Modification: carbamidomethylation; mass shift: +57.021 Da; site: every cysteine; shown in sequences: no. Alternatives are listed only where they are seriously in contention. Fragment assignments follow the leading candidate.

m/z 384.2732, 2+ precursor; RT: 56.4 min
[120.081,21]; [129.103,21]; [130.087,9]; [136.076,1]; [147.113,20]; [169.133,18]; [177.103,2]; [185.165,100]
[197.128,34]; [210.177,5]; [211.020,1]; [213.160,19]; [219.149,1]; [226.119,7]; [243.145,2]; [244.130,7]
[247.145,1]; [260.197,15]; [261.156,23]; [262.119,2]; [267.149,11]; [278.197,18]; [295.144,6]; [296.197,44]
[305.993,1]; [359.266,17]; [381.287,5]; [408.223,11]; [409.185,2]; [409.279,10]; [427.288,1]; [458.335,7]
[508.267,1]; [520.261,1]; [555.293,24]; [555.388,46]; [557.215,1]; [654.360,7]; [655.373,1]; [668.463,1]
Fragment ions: 147.113 = y1, 260.197 = y2, 359.266 = y3, 458.335 = y4, 555.388 = y5, 278.197 = y5²⁺, 213.160 = b2, 409.279 = b4, 129.103 = y1-H2O, 130.087 = y1-NH3, 185.165 = a2, 381.287 = a4, 169.133 = PV-CO internal, 197.128 = PV internal, 296.197 = PVV internal
Potential peptides:
- VLPVVIK - 0.99
Monoisotopic mass: 766.5317 Da
Share of listed intensity explained: 73%
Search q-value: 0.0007
Organism: Clostridioides difficile
Order not shown by the fragments: V1-L2

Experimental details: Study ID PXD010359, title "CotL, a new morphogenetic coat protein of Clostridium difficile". Sampled organism(s): Clostridioides difficile 630. Experimental condition: strain: 630; material: spores; extract: total spore proteins, urea 8 M. Proteins were proteolysed with trypsin. The instrument was Q Exactive HF, and the fragmentation method was HCD.